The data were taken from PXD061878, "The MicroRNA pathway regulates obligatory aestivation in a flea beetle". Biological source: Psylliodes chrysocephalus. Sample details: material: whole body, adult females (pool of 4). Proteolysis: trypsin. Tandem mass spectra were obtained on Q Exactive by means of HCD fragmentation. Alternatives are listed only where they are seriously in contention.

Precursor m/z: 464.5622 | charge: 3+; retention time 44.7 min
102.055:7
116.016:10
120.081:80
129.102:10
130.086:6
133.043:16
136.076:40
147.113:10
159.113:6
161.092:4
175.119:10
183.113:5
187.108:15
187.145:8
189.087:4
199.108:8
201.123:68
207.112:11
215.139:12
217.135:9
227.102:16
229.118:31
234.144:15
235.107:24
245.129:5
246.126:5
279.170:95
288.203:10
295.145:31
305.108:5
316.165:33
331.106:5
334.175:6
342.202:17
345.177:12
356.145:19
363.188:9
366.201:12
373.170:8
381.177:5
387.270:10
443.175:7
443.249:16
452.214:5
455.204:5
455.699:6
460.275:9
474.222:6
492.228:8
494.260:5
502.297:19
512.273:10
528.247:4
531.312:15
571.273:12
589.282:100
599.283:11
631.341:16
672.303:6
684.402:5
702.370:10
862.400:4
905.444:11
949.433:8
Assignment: DLITSC[Carbamidomethyl]LPEESK (prob. 0.99)
Modifications: carbamidomethylation on C6 | Molecular formula: C58H98N14O23S | Calculated monoisotopic mass: 1390.6650 Da | Cleavages seen: 10 of 11 | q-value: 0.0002 | Protein match: Uncharacterized protein (PSYICH_LOCUS2365, A0A9P0CK82) | Precursor neutral mass: 1390.665 Da
Annotated peaks: immonium E = 102.055; y1-H2O+ = 129.102; y1-NH3+ = 130.086; immonium C(cam) = 133.043; y1+ = 147.113; a2+ = 201.123; b2+ = 229.118; y2+ = 234.144; y5++ = 295.145; b3+ = 342.202; y3-H2O+ = 345.177; internal-PEE = 356.145; y3+ = 363.188; internal-PEES = 443.175; b4+ = 443.249; y4-H2O+ = 474.222; y4+ = 492.228; b5-H2O+ = 512.273; y5-H2O+ = 571.273; y5+ = 589.282; b6-H2O+ = 672.303; y6+ = 702.370; y7+ = 862.400; y8+ = 949.433